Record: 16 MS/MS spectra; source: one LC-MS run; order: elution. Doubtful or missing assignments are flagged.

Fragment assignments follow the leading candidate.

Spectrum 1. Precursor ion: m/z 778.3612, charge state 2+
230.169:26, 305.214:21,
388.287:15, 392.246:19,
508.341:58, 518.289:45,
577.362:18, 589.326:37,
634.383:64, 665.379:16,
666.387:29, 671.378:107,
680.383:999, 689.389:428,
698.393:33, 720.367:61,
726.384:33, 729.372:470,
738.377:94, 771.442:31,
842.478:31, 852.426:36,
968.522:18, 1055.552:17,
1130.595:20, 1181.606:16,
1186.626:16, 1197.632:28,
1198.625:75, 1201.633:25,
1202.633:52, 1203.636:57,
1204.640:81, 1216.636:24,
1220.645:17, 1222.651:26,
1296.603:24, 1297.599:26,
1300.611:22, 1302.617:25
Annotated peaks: [(508.341, "y2"), (392.246, "b1"), (577.362, "y3-H3PO4"), (634.383, "y4-H3PO4"), (771.442, "y5-H3PO4"), (842.478, "y6-H3PO4"), (518.289, "b3-H3PO4"), (589.326, "b4-H3PO4"), (726.384, "b5-H3PO4"), (729.372, "precursor-H3PO4 2+"), (305.214, "tag ion")]
Likeliest peptide: (+304.21)-SGS(+79.97)AHGS(+79.97)GK(+304.21) - 95%
PTMs: a TMTpro tag on the N-terminus, phosphorylation on S3, phosphorylation on S7 and a TMTpro tag on K9 | Theoretical neutral mass: 1554.7090 Da | Protein match: Transformer-2 protein homolog beta (TRA2B, P62995) | Residues: 20-28 | Protein's organism: Homo sapiens | Stretches of unproven order: G2-S7, G8-K9

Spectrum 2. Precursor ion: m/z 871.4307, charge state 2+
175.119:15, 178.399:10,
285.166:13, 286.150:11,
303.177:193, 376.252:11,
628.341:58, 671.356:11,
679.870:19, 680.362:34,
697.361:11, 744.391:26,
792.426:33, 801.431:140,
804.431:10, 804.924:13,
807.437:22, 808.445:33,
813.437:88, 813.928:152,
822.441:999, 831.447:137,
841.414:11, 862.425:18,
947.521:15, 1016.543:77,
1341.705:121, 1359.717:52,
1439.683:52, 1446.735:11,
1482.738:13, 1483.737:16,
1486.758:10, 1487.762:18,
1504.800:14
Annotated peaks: [(175.119, "y1"), (303.177, "y2"), (628.341, "y5"), (376.252, "b1"), (947.521, "b7"), (1439.683, "b11"), (285.166, "y2-H2O"), (286.150, "y2-NH3"), (697.361, "y6-H3PO4"), (1016.543, "b8-H3PO4"), (1341.705, "b11-H3PO4"), (671.356, "b11-H3PO4 2+"), (822.441, "precursor-H3PO4 2+"), (862.425, "precursor-H2O 2+")]
Likeliest peptide: (+304.21)-ASSSGPRS(+79.97)PLDQR - 90%
PTMs: a TMTpro tag on the N-terminus and phosphorylation on S8 | Theoretical neutral mass: 1740.8481 Da | Protein match: Chromodomain-helicase-DNA-binding protein 1 (CHD1, O14646) | Residues: 1670-1682 | Protein's organism: Homo sapiens | Stretches of unproven order: S2-R7, P9-D11

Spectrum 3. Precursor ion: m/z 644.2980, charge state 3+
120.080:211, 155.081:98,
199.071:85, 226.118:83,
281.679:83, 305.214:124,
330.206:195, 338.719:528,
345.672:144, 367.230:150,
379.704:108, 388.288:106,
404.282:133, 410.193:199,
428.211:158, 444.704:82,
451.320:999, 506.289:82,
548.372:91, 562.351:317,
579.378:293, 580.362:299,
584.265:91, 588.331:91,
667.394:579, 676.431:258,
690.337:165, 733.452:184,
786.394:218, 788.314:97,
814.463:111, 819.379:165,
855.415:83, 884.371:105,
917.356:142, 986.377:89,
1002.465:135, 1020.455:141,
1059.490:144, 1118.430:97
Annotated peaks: [(451.320, "y1"), (579.378, "y2"), (676.431, "y3"), (338.719, "y3 2+"), (733.452, "y4"), (367.230, "y4 2+"), (404.282, "b1"), (562.351, "y2-NH3"), (281.679, "y2-NH3 2+"), (330.206, "y3-NH3 2+"), (588.331, "b3-H3PO4"), (884.371, "b5-H3PO4"), (155.081, "GP internal"), (226.118, "PQ internal"), (305.214, "tag ion")]
Likeliest peptide: (+304.21)-VS(+79.97)DS(+79.97)ESEGPQK(+304.21) - 75% / (+304.21)-VS(+79.97)DSES(+79.97)EGPQK(+304.21) - 10%
The doubt is over which residue is modified.
Protein match: Protein IWS1 homolog (IWS1, Q96ST2) | Residues: 299-309 | Protein's organism: Homo sapiens

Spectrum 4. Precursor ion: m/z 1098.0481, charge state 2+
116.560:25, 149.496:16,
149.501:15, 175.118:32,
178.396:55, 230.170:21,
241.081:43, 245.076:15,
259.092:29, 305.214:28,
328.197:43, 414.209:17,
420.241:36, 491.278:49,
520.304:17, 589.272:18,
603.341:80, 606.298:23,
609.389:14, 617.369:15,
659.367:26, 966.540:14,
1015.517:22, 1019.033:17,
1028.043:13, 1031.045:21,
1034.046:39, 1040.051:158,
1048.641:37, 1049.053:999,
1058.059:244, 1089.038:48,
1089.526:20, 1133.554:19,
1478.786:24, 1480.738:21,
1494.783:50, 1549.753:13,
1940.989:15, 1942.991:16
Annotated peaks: [(175.118, "y1"), (1480.738, "y14"), (1133.554, "b7"), (1549.753, "y15-H3PO4"), (617.369, "b3-H3PO4"), (1049.053, "precursor-H3PO4 2+"), (1089.038, "precursor-H2O 2+"), (1089.526, "precursor-NH3 2+"), (305.214, "tag ion")]
Likeliest peptide: (+304.21)-SRS(+79.97)FSLASSSNSPISQR - 65% / (+304.21)-S(+79.97)RSFSLASSSNSPISQR - 20%
The doubt is over which residue is modified.
Protein match: Oxysterol-binding protein-related protein 11 (OSBPL11, Q9BXB4) | Residues: 170-186 | Protein's organism: Homo sapiens

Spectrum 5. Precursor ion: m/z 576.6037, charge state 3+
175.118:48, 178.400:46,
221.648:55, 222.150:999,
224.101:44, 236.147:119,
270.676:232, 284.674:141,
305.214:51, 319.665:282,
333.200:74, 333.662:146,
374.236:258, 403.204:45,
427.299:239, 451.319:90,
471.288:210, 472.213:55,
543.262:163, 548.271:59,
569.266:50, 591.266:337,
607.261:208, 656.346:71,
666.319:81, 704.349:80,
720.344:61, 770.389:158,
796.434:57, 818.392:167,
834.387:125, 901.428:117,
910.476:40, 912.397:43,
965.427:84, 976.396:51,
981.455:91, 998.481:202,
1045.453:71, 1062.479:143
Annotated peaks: [(175.118, "y1"), (403.204, "y3"), (607.261, "y5"), (720.344, "y6"), (834.387, "y7"), (965.427, "y8"), (1062.479, "y9"), (472.213, "b1"), (569.266, "b2"), (666.319, "b3"), (543.262, "y5-CH4SO"), (656.346, "y6-CH4SO"), (770.389, "y7-CH4SO"), (901.428, "y8-CH4SO"), (998.481, "y9-CH4SO"), (1045.453, "y9-NH3"), (471.288, "b2-H3PO4"), (796.434, "b5-H3PO4"), (910.476, "b6-H3PO4"), (305.214, "tag ion")]
Likeliest peptide: (+304.21)-S(+79.97)PPPMNLGM(+15.99)NNR - 99%
PTMs: a TMTpro tag on the N-terminus, phosphorylation on S1 and oxidation on M9 | Theoretical neutral mass: 1726.7857 Da | Protein match: Myocyte-specific enhancer factor 2C (MEF2C, Q06413) | Residues: 240-251 | Protein's organism: Homo sapiens | Stretches of unproven order: G8-M9

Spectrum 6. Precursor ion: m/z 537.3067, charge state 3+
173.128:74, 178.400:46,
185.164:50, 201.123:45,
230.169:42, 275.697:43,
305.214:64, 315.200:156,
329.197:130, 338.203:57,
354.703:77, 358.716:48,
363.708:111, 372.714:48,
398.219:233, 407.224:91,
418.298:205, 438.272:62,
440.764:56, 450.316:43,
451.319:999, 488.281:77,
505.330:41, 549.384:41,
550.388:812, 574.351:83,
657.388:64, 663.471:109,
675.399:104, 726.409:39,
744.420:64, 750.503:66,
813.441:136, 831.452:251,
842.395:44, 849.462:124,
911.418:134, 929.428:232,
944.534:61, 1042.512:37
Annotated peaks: [(451.319, "y1"), (550.388, "y2"), (275.697, "y2 2+"), (663.471, "y3"), (750.503, "y4"), (418.298, "b1"), (505.330, "b2"), (574.351, "b3-H3PO4"), (675.399, "b4-H3PO4"), (842.395, "b5-H2O"), (849.462, "b6-H3PO4"), (929.428, "b6-H2O"), (1042.512, "b7-H2O"), (173.128, "SL-CO internal"), (201.123, "SL internal"), (305.214, "tag ion")]
Likeliest peptide: (+304.21)-ISS(+79.97)TSSLVK(+304.21) - 85% / (+304.21)-ISST(+79.97)SSLVK(+304.21) - 10%
The doubt is over which residue is modified.
PTMs: a TMTpro tag on the N-terminus, phosphorylation on S3 and a TMTpro tag on K9 | Theoretical neutral mass: 1608.8985 Da | Protein match: Transcription factor TFIIIB component B'' homolog (BDP1, A6H8Y1) | Residues: 98-106 | Protein's organism: Homo sapiens | Stretches of unproven order: S3-S5

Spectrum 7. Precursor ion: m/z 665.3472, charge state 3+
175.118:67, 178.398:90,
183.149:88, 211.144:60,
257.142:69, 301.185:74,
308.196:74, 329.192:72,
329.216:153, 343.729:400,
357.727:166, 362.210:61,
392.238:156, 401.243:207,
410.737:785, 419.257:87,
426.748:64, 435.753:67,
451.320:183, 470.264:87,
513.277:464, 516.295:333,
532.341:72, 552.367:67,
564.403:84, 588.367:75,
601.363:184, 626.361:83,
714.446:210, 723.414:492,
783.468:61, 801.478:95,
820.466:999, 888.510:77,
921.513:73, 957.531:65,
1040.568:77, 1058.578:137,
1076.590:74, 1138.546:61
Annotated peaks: [(175.118, "y1"), (329.192, "y3"), (513.277, "y5"), (257.142, "y5 2+"), (626.361, "y6"), (723.414, "y7"), (362.210, "y7 2+"), (820.466, "y8"), (410.737, "y8 2+"), (921.513, "y9"), (419.257, "b1"), (532.341, "b2"), (601.363, "b3-H3PO4"), (714.446, "b4-H3PO4"), (801.478, "b5-H3PO4"), (888.510, "b6-H3PO4"), (1076.590, "b8-H3PO4"), (183.149, "PL-CO internal"), (211.144, "PL internal"), (308.196, "PPL internal")]
Likeliest peptide: (+304.21)-NLS(+79.97)LSSSTPPLPSPGR - 99%
PTMs: a TMTpro tag on the N-terminus and phosphorylation on S3 | Theoretical neutral mass: 1993.0206 Da | Protein match: WAS/WASL-interacting protein family member 1 (WIPF1, O43516) | Residues: 338-353 | Protein's organism: Homo sapiens | Stretches of unproven order: S3-S7, P12-S13, P14-G15

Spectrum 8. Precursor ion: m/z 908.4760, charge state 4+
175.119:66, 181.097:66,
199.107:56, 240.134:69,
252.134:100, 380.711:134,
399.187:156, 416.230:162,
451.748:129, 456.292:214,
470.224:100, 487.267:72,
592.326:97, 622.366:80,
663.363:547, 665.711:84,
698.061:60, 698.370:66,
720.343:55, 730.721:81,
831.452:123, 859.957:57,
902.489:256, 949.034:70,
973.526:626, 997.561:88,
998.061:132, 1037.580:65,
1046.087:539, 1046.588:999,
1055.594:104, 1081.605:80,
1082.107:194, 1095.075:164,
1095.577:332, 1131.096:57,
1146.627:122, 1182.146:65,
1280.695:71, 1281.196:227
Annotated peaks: [(175.119, "y1"), (456.292, "y4"), (720.343, "y6"), (1095.075, "y20 2+"), (592.326, "b3"), (663.363, "b4"), (831.452, "b6"), (902.489, "b7"), (973.526, "b8"), (622.366, "y6-H3PO4"), (949.034, "y18-H3PO4 2+"), (997.561, "y19-H3PO4 2+"), (1046.087, "y20-H3PO4 2+"), (1081.605, "y21-H3PO4 2+"), (1280.695, "y25-H3PO4 2+"), (181.097, "PT-H2O internal"), (199.107, "PT internal"), (240.134, "AAP internal"), (399.187, "PTAE internal"), (470.224, "PTAEA internal"), (998.061, "y19-H3PO4 2+ iso1"), (1046.588, "y20-H3PO4 2+ iso1"), (1082.107, "y21-H3PO4 2+ iso1"), (1095.577, "y20 2+ iso1")]
Likeliest peptide: (+304.21)-ESAAPAAAPTAEAPPPSVVTRPEPQALPS(+79.97)PAIR - 90%
PTMs: a TMTpro tag on the N-terminus and phosphorylation on S29 | Theoretical neutral mass: 3629.8779 Da | Protein match: Probable ATP-dependent RNA helicase DDX17 (DDX17, Q92841) | Residues: 36-68 | Protein's organism: Homo sapiens | Stretches of unproven order: E1-A3, P5-A6, P9-A13, P14-L27, P28-S29, P30-I32

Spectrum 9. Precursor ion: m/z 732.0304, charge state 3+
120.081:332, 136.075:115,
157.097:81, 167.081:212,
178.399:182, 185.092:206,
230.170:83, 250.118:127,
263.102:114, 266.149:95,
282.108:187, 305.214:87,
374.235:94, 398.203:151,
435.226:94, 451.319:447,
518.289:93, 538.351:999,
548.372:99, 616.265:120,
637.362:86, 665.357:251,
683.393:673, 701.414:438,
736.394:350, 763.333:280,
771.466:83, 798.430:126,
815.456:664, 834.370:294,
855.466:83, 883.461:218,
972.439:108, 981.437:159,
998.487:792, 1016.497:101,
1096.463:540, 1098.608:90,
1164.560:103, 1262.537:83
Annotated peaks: [(451.319, "y1"), (538.351, "y2"), (701.414, "y3"), (815.456, "y4"), (1098.608, "y7"), (616.265, "b3"), (763.333, "b4"), (834.370, "b5"), (981.437, "b6"), (1096.463, "b7"), (798.430, "y4-NH3"), (518.289, "b3-H3PO4"), (665.357, "b4-H3PO4"), (736.394, "b5-H3PO4"), (883.461, "b6-H3PO4"), (998.487, "b7-H3PO4"), (1262.537, "b9-H2O"), (157.097, "PS-CO internal"), (167.081, "PS-H2O internal"), (185.092, "PS internal"), (263.102, "FD internal"), (398.203, "PSVN internal"), (120.081, "imm(F)"), (136.075, "imm(Y)"), (305.214, "tag ion")]
Likeliest peptide: (+304.21)-S(+79.97)SGFAFDPSVNYSK(+304.21) - 85% / (+304.21)-SS(+79.97)GFAFDPSVNYSK(+304.21) - 15%
The doubt is over which residue is modified.
PTMs: a TMTpro tag on the N-terminus, phosphorylation on S1 and a TMTpro tag on K14 | Theoretical neutral mass: 2193.0640 Da | Protein match: E3 ubiquitin-protein ligase TRIM22 (TRIM22, Q8IYM9) | Residues: 383-396 | Protein's organism: Homo sapiens | Stretches of unproven order: S1-G3, P8-V10

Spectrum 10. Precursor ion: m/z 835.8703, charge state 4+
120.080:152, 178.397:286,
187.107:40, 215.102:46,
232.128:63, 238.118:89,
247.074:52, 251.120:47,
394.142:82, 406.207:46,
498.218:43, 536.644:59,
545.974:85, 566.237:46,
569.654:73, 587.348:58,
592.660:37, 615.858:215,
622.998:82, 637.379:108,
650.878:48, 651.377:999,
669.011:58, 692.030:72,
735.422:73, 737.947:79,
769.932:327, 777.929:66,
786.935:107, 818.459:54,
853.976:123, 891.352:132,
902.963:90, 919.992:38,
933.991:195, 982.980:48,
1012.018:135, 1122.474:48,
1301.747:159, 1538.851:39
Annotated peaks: [(232.128, "y2"), (1122.474, "y10"), (587.348, "b9 2+"), (615.858, "b10 2+"), (1301.747, "b11"), (651.377, "b11 2+"), (735.422, "b13 2+"), (902.963, "b16 2+"), (982.980, "b17 2+"), (215.102, "y2-NH3"), (1538.851, "b14-H3PO4"), (769.932, "b14-H3PO4 2+"), (818.459, "b15-H3PO4 2+"), (853.976, "b16-H3PO4 2+"), (933.991, "b17-H3PO4 2+"), (247.074, "MD internal"), (394.142, "FMD internal"), (498.218, "PPSSE internal"), (120.080, "imm(F)")]
Likeliest peptide: (+304.21)-RLLSPAGSSGAPAS(+79.97)PAC(+57.02)SS(+79.97)PPSSEFMDVN - 65% / (+304.21)-RLLSPAGSSGAPAS(+79.97)PAC(+57.02)S(+79.97)SPPSSEFMDVN - 15%
The doubt is over which residue is modified.

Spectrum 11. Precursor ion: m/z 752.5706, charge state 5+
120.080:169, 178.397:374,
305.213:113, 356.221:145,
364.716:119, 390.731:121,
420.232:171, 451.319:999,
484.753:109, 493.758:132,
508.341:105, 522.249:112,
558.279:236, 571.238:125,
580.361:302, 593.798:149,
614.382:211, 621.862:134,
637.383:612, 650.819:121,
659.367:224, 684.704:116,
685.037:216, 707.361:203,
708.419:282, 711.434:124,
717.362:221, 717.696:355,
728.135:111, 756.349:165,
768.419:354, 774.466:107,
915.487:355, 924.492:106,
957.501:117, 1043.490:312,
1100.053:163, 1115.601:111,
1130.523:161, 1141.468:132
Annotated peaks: [(451.319, "y1"), (580.361, "y2"), (637.383, "y3"), (708.419, "y4"), (924.492, "y6"), (659.367, "b4-H3PO4"), (305.213, "tag ion")]
Likeliest peptide: (+304.21)-VEGS(+79.97)PTEEANLPTELQDNSLSPAASEAGEK(+304.21) - 60%

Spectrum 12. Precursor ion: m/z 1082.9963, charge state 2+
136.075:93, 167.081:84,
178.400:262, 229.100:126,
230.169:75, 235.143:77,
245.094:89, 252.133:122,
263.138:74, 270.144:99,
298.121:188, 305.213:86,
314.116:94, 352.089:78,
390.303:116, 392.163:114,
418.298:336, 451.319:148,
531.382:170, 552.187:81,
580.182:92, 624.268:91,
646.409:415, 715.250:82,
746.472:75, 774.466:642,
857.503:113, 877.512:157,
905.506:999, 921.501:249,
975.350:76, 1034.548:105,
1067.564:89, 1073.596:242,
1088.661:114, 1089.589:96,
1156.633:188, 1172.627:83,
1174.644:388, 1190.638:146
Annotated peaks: [(418.298, "b1"), (531.382, "b2"), (646.409, "b3"), (774.466, "b4"), (905.506, "b5"), (1073.596, "b7"), (1174.644, "b8"), (1156.633, "b8-H2O"), (390.303, "a1"), (746.472, "a4"), (877.512, "a5"), (229.100, "MP internal"), (235.143, "YV-CO internal"), (245.094, "PM(+15.99) internal"), (252.133, "PAT-H2O internal"), (263.138, "YV internal"), (270.144, "PAT internal"), (352.089, "PSS(+79.97) internal"), (136.075, "imm(Y)"), (305.213, "tag ion")]
Likeliest peptide: (+304.21)-ILDQMPATPSS(+79.97)PM(+15.99)YVD - 70% / (+304.21)-ILDQM(+15.99)PATPS(+79.97)SPMYVD - 10% / (+304.21)-ILDQMPATPS(+79.97)SPM(+15.99)YVD - 5%
The doubt is over which residue is modified.
Protein match: Dual specificity mitogen-activated protein kinase kinase 4 (MAP2K4, P45985) | Residues: 384-399 | Protein's organism: Homo sapiens

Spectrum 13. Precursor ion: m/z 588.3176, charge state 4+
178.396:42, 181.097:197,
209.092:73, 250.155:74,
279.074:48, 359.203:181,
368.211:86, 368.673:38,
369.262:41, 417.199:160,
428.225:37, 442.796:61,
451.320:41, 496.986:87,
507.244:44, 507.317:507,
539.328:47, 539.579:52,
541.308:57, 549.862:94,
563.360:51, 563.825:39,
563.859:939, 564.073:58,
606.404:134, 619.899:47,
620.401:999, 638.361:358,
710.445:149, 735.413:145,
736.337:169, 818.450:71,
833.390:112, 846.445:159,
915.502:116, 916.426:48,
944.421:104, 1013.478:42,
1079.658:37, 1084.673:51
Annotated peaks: [(359.203, "y3"), (736.337, "y6"), (368.673, "y6 2+"), (833.390, "y7"), (417.199, "y7 2+"), (369.262, "b1 2+"), (442.796, "b2 2+"), (507.317, "b3 2+"), (563.859, "b4 2+"), (620.401, "b5 2+"), (428.225, "y4-H3PO4"), (541.308, "y5-H3PO4"), (638.361, "y6-H3PO4"), (735.413, "y7-H3PO4"), (368.211, "y7-H3PO4 2+"), (916.426, "y8-H3PO4"), (1013.478, "y9-H3PO4"), (507.244, "y9-H3PO4 2+"), (710.445, "b7-H3PO4 2+"), (563.825, "precursor-H3PO4 4+"), (279.074, "PT(+79.97) internal"), (564.073, "precursor-H3PO4 4+ iso1")]
Likeliest peptide: (+304.21)-K(+304.21)FELLPT(+79.97)PPLS(+79.97)PSR - 99%
PTMs: a TMTpro tag on the N-terminus, a TMTpro tag on K1, phosphorylation on T7 and phosphorylation on S11 | Theoretical neutral mass: 2349.2396 Da | Stretches of unproven order: P6-T7, P9-S11, P12-R14

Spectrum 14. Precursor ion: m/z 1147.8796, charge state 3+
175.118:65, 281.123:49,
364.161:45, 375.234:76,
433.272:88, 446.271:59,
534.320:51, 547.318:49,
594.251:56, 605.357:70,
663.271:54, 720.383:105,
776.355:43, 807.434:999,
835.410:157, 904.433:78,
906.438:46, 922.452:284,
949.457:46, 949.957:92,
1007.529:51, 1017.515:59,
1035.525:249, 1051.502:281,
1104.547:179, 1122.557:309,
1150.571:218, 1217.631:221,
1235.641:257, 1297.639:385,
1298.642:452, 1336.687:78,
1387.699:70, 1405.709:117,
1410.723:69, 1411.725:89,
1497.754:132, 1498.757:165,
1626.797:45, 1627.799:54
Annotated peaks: [(175.118, "y1"), (375.234, "y3"), (446.271, "y4"), (547.318, "y5"), (807.434, "y7"), (1051.502, "y9"), (1150.571, "y10"), (1297.639, "y11"), (1410.723, "y12"), (1497.754, "y13"), (1626.797, "y14"), (433.272, "b1"), (534.320, "b2"), (605.357, "b3"), (720.383, "b4"), (835.410, "b5"), (1035.525, "b7"), (1122.557, "b8"), (1235.641, "b9"), (1336.687, "b10"), (904.433, "b6-H2O"), (1017.515, "b7-H2O"), (1104.547, "b8-H2O"), (1217.631, "b9-H2O"), (1405.709, "b11-H3PO4"), (1007.529, "a7"), (1298.642, "y11 iso1"), (1411.725, "y12 iso1"), (1498.757, "y13 iso1"), (1627.799, "y14 iso1")]
Likeliest peptide: (+304.21)-QTADDSLSLTS(+79.97)PNTESIFVEDPYTASLR - 95% / (+304.21)-QTADDSLSLTSPNT(+79.97)ESIFVEDPYTASLR - 5%
The doubt is over which residue is modified.
PTMs: a TMTpro tag on the N-terminus and phosphorylation on S11 | Theoretical neutral mass: 3440.6197 Da | Protein match: Rho guanine nucleotide exchange factor 18 (ARHGEF18, Q6ZSZ5) | Residues: 387-414 | Protein's organism: Homo sapiens | Stretches of unproven order: S6-L7, S11-T14, E20-D21, P22-Y23, S26-L27

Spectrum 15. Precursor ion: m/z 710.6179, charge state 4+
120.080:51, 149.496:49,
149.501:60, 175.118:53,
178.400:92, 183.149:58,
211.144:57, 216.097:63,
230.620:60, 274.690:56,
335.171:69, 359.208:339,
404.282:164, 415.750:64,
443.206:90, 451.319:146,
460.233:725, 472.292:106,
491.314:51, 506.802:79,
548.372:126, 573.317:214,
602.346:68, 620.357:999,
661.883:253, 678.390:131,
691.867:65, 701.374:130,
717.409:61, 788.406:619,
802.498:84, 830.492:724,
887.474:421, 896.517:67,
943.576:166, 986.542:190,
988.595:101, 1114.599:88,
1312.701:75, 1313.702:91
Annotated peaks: [(175.118, "y1"), (460.233, "y4"), (230.620, "y4 2+"), (573.317, "y5"), (701.374, "y6"), (788.406, "y7"), (887.474, "y8"), (986.542, "y9"), (1114.599, "y10"), (1312.701, "y12"), (404.282, "b1"), (491.314, "b2"), (620.357, "b3"), (717.409, "b4"), (830.492, "b5"), (943.576, "b6"), (443.206, "y4-NH3"), (602.346, "b3-H2O"), (802.498, "a5"), (183.149, "PL-CO internal"), (211.144, "PL internal"), (216.097, "SQ internal"), (1313.702, "y12 iso1")]
Likeliest peptide: (+304.21)-VSEPLLSATSAS(+79.97)PTQVVSQLPMGR - 40% / (+304.21)-VSEPLLS(+79.97)ATSASPTQVVSQLPMGR - 40% / (+304.21)-VSEPLLSATS(+79.97)ASPTQVVSQLPMGR - 10%
The doubt is over which residue is modified.
Protein match: Myocardin-related transcription factor A (MRTFA, Q969V6) | Residues: 145-168 | Protein's organism: Homo sapiens

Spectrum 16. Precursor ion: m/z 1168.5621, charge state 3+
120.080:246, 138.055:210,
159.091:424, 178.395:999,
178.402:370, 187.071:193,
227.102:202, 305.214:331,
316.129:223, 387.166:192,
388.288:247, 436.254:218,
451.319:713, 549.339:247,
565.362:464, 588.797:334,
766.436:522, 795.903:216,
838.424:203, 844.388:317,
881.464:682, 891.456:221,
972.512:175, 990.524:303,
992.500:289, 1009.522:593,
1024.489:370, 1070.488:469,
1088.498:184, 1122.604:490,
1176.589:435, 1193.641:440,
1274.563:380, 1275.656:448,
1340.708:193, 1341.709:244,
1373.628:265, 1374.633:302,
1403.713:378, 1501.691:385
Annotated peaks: [(451.319, "y1"), (565.362, "y2"), (766.436, "y4"), (881.464, "y5"), (1009.522, "y6"), (1122.604, "y7"), (1193.641, "y8"), (1340.708, "y9"), (436.254, "b1"), (549.339, "b2"), (1088.498, "b7"), (1274.563, "b9"), (1373.628, "b10"), (1501.691, "b11"), (992.500, "y6-NH3"), (891.456, "b6-H3PO4"), (990.524, "b7-H3PO4"), (1070.488, "b7-H2O"), (1176.589, "b9-H3PO4"), (1275.656, "b10-H3PO4"), (1403.713, "b11-H3PO4"), (187.071, "EG internal"), (316.129, "WE internal"), (387.166, "WEA internal"), (120.080, "imm(F)"), (159.091, "imm(W)"), (305.214, "tag ion"), (1341.709, "y9 iso1"), (1374.633, "b10 iso1")]
Likeliest peptide: (+304.21)-MLS(+79.97)EGSVGEVQWEAEFFALQDSNNK(+304.21) - 85% / (+304.21)-MLSEGS(+79.97)VGEVQWEAEFFALQDSNNK(+304.21) - 10%
The doubt is over which residue is modified.
PTMs: a TMTpro tag on the N-terminus, phosphorylation on S3 and a TMTpro tag on K25 | Theoretical neutral mass: 3502.6613 Da | Protein match: Homer protein homolog 3 (HOMER3, Q9NSC5) | Residues: 174-198 | Protein's organism: Homo sapiens | Stretches of unproven order: S3-V7, G8-E9, W12-F16, S22-N23

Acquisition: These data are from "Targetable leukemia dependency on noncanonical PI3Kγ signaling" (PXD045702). Species of origin: Homo sapiens. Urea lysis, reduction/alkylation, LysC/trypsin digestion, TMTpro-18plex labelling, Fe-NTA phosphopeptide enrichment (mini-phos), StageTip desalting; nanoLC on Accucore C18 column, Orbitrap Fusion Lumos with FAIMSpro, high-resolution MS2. Recorded for this sample: extract: phosphopeptide enrichment (Fe-NTA). Protease for the digest: trypsin. Peptides were fragmented with HCD and the spectra were recorded on Orbitrap Fusion Lumos.